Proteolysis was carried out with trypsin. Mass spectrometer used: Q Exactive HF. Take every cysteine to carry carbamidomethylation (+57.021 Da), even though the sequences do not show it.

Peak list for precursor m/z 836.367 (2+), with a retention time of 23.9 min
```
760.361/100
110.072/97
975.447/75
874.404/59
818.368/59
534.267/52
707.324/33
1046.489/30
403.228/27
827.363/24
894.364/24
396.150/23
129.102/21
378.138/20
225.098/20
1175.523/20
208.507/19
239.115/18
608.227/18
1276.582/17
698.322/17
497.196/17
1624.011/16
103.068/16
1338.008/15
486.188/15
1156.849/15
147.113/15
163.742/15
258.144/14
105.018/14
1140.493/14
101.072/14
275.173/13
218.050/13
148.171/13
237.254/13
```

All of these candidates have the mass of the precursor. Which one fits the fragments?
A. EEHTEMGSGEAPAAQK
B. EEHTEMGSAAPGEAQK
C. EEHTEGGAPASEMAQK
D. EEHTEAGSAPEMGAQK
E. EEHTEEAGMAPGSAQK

D; EEHTEAGSAPEMGAQK.

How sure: 0.99
Peak annotations:
| m/z | ion |
|---|---|
| 147.113 | y1 |
| 275.173 | y2 |
| 403.228 | y4 |
| 534.267 | y5 |
| 760.361 | y7 |
| 975.447 | y10 |
| 1046.489 | y11 |
| 1175.523 | y12 |
| 1276.582 | y13 |
| 707.324 | y14^2 |
| 396.150 | b3 |
| 497.196 | b4 |
| 129.102 | y1-H2O |
| 258.144 | y2-NH3 |
| 698.322 | y14-H2O^2 |
| 378.138 | b3-H2O |
| 608.227 | b5-H2O |
| 894.364 | b9-H2O |
| 827.363 | precursor-H2O^2 |
| 239.115 | internal-HT |
| 110.072 | immonium H |